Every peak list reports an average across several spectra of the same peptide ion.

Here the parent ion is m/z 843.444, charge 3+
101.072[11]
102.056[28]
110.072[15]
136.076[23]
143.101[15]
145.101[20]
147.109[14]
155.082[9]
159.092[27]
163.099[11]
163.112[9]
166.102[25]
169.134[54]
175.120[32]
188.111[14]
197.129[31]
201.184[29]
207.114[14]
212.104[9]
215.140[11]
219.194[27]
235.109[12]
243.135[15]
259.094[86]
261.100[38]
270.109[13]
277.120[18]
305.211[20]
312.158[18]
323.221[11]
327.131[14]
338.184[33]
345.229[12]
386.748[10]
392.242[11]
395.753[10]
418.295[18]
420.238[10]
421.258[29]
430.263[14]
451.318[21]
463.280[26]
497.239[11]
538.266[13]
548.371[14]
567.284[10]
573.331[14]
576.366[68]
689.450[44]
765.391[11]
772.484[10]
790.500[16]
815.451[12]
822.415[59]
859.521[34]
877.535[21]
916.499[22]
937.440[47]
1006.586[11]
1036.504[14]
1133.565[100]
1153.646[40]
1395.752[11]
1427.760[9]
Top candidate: (itraq8)-SALITSFELEPVDGGAVAEYR
Certainty: 99%
Other possibilities: none found
Modifications: an iTRAQ 8-plex tag on the N-terminus
Formula: C106[13C]7H178N27[15N]O37
Matched intensity: 60%
Bond coverage: 15 of 20
Species: Escherichia coli
Interpreted peaks: y11 = 1133.565, b3 = 576.366, y8 = 822.415, internal PV-CO = 169.134, y9 = 937.440, b4 = 689.450, b8 = 1153.646, b6-H2O = 859.521, y2 = 338.184, y1 = 175.120, internal PV = 197.129, immonium E = 102.056, b2 = 463.280, immonium Y = 136.076, b6 = 877.535, intact tag = 305.211, internal PVD = 312.158, internal FE = 277.120, b5 = 790.500, internal EL = 243.135, y10 = 1036.504, internal SF-CO = 207.114, a3 = 548.371, y4 = 538.266, internal SF = 235.109, b1 = 392.242, internal IT = 215.140, y7 = 765.391, internal PVDGGA = 497.239, b10 = 1395.752, b7-H2O = 1006.586, b5-H2O = 772.484, y11++ = 567.284

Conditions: The sample was prepared from Escherichia coli. Fragmentation | HCD.